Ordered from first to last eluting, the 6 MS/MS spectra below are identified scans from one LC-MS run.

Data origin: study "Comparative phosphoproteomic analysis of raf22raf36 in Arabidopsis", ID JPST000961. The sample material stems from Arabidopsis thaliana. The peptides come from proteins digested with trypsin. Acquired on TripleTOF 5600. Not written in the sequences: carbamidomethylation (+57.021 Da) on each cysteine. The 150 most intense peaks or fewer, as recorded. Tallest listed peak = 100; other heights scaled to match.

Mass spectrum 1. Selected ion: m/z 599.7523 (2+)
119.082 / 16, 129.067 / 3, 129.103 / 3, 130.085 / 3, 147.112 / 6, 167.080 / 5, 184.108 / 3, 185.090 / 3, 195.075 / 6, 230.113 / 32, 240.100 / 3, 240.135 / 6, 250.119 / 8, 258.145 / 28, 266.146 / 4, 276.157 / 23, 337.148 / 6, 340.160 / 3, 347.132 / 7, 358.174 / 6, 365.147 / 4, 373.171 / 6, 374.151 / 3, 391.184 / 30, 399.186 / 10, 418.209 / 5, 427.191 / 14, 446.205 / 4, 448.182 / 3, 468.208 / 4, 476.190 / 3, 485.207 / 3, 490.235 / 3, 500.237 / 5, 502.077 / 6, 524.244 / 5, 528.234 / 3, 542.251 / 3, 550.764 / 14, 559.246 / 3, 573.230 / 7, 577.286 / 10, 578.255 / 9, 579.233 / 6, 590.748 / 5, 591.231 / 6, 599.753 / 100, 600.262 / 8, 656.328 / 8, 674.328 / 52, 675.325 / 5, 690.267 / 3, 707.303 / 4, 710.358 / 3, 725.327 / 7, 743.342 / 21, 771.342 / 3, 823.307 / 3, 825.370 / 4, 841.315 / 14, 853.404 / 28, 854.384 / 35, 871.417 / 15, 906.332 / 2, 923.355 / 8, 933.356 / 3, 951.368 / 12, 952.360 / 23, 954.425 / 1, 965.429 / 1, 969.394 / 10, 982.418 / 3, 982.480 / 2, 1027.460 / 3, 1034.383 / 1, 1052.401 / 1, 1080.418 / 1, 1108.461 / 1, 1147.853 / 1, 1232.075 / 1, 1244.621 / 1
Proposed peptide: TQQS[+79.9663]PSVDEK
Conf.: 0.99
Precursor error: -1.2 ppm | Organism: Arabidopsis thaliana
Labelled peaks: precursor^2+ 599.753 | y6 674.328 | b2 230.113 | y3 391.184 | y2-18 258.145 | y8-17 952.360 | y2 276.157 | y8-98 871.417 | b4-98 427.191 | precursor-98^2+ 550.764 | y8-18 951.368 | y8 969.394 | int PSVD 399.186 | y5 577.286 | y6-18 656.328 | b8 923.355 | y1 147.112 | b3 358.174 | y3-18 373.171 | precursor-17^2+ 591.231 | b5-98 524.244 | y9-98^2+ 500.237 | precursor-18^2+ 590.748 | y6 isotope 675.325 | b8-98 825.370 | y3-17 374.151 | y1-18 129.103 | b3-18 340.160 | y8-18^2+ 476.190 | y8^2+ 485.207 | int PSVDE 528.234 | y1-17 130.085 | b7-98 710.358 | b8-17 906.332 | b9-98 954.425 | b9-18 1034.383 | b9 1052.401 | y9-17 1080.418

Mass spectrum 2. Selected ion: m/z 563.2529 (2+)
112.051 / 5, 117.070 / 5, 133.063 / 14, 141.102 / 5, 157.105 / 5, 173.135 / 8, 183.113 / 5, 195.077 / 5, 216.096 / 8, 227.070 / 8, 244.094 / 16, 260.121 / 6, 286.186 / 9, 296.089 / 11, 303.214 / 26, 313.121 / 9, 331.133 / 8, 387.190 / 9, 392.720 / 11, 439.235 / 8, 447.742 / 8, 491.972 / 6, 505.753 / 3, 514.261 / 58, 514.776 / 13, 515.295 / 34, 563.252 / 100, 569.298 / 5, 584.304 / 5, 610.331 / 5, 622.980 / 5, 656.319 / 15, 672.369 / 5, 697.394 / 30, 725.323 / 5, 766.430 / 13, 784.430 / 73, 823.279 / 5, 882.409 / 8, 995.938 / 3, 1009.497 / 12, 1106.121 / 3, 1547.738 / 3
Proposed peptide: DQSLS[+79.9663]PDRK
Conf.: 0.90
Precursor error: +4.4 ppm
Labelled peaks: precursor^2+ 563.252 | y7-98 784.430 | precursor-98^2+ 514.261 | y4 515.295 | y6-98 697.394 | y2 303.214 | b2 244.094 | y7-98^2+ 392.720 | y2-17 286.186 | a2 216.096 | y7 882.409

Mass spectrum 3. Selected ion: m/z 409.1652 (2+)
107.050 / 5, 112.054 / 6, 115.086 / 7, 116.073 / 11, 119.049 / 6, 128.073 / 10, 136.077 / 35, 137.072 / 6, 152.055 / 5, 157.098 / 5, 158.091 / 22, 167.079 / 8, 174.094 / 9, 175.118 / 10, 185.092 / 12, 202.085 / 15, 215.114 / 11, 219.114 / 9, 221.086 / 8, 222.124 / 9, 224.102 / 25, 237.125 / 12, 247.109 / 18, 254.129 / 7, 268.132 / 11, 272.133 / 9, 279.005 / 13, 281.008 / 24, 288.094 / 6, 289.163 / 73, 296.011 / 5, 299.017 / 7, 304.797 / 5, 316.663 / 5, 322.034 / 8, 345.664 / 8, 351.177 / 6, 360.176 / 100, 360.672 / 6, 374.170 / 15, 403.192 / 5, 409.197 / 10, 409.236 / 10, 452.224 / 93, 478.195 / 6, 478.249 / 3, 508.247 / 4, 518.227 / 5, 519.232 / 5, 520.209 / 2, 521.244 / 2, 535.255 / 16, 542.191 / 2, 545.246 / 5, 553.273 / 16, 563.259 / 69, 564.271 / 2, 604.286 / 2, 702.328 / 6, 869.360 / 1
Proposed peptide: S[+79.9663]PTYGGR
Conf.: 0.95
Precursor error: -1.1 ppm
Labelled peaks: precursor-98^2+ 360.176 | y4 452.224 | y3 289.163 | Y immonium 136.077 | y1-17 158.091 | y5-18 535.255 | y5 553.273 | y2-17 215.114 | b3-98 268.132 | y1 175.118 | y3-17 272.133 | b2-98 167.079 | y6-18^2+ 316.663 | b6-98 545.246

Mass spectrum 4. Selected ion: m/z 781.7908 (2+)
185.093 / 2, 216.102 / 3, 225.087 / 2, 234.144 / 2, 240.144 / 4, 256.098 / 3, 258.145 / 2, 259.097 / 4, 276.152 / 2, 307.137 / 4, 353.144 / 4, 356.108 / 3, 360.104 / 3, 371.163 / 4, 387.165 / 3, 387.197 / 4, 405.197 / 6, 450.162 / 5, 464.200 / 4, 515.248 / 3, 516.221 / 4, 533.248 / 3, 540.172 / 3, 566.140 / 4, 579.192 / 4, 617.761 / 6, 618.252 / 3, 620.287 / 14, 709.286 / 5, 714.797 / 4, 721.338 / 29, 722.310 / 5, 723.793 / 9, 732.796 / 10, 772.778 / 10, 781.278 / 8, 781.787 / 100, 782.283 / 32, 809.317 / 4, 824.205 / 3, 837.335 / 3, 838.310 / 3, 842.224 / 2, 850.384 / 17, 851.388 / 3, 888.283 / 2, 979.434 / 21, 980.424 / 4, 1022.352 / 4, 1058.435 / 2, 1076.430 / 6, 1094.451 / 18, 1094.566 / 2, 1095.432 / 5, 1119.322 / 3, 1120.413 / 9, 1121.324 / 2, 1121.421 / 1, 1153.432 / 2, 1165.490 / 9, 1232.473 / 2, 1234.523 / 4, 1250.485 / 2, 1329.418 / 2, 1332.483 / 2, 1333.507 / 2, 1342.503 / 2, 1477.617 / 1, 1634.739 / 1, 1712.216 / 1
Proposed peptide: ETS[+79.9663]ADEETSQEEK
Conf.: 0.98
Precursor error: +0.1 ppm | Organism: Arabidopsis thaliana
Labelled peaks: precursor^2+ 781.787 | precursor^2+ isotope 782.283 | y6 721.338 | y8 979.434 | y9 1094.451 | y7 850.384 | y5 620.287 | precursor-18^2+ 772.778 | precursor-98^2+ 732.796 | y10 1165.490 | y3 405.197 | y9-18 1076.430 | y11-98^2+ 617.761 | y11-98 1234.523 | b4-98 371.163 | y4-17 516.221 | b5-18 566.140 | y4 533.248 | y7 isotope 851.388 | y4-18 515.248 | y2 276.152 | y11 1332.483 | y2-18 258.145

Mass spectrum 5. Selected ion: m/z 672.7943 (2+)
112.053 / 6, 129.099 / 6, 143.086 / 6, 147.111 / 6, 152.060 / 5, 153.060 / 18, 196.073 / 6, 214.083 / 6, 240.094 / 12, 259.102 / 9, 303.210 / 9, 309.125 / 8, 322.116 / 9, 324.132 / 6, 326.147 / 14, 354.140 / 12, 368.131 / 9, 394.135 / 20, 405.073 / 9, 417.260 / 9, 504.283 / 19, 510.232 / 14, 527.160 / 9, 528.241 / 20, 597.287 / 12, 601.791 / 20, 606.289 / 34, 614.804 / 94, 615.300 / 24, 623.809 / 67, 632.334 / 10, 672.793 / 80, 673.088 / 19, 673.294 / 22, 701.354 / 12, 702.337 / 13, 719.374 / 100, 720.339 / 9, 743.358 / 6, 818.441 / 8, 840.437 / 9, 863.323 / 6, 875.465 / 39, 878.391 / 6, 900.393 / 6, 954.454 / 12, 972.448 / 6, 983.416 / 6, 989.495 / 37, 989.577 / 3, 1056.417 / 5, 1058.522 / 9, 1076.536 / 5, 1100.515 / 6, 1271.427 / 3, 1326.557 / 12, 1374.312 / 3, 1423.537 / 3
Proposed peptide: S[+79.9663]TSNGVSQSNGVK
Conf.: 0.85
Next best: ST[+79.9663]SNGVSQSNGVK, 0.10
Precursor error: +1.6 ppm
Labelled peaks for the first candidate: y7 719.374 | precursor^2+ 672.793 | precursor-98^2+ 623.809 | y9 875.465 | y10 989.495 | precursor^2+ isotope 673.294 | b6-98 528.241 | y5 504.283 | y7-17 702.337 | y7-18 701.354 | y6 632.334 | y3 303.210 | b5 527.160 | y11-18 1058.522 | y8 818.441 | y1 147.111 | b12-98 1100.515 | y11 1076.536

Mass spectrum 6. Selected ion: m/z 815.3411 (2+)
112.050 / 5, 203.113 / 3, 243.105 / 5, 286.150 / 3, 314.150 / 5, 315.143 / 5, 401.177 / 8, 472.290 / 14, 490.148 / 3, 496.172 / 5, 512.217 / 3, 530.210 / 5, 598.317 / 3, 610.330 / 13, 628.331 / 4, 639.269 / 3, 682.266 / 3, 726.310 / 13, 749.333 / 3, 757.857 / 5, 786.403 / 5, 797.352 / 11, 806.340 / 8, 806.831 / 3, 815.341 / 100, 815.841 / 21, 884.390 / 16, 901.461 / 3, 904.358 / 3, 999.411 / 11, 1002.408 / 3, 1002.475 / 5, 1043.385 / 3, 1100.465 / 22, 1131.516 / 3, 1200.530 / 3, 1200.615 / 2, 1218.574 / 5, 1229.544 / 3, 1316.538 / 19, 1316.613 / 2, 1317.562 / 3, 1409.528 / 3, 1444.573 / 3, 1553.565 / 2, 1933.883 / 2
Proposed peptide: ANQSETDSASS[+79.9663]PVTR
Conf.: 0.95
Precursor error: -0.2 ppm
Labelled peaks: precursor^2+ 815.341 | y10 1100.465 | precursor^2+ isotope 815.841 | y12 1316.538 | y8 884.390 | y4 472.290 | y6 726.310 | y7 797.352 | y9 999.411 | precursor-18^2+ 806.340 | b4 401.177 | b3 314.150 | b5 530.210 | y8-98 786.403 | y10-98 1002.475 | y12-98 1218.574 | y6-98 628.331 | y13 1444.573 | a3 286.150 | b5-18 512.217 | precursor-17^2+ 806.831 | b9 904.358 | y11-98 1131.516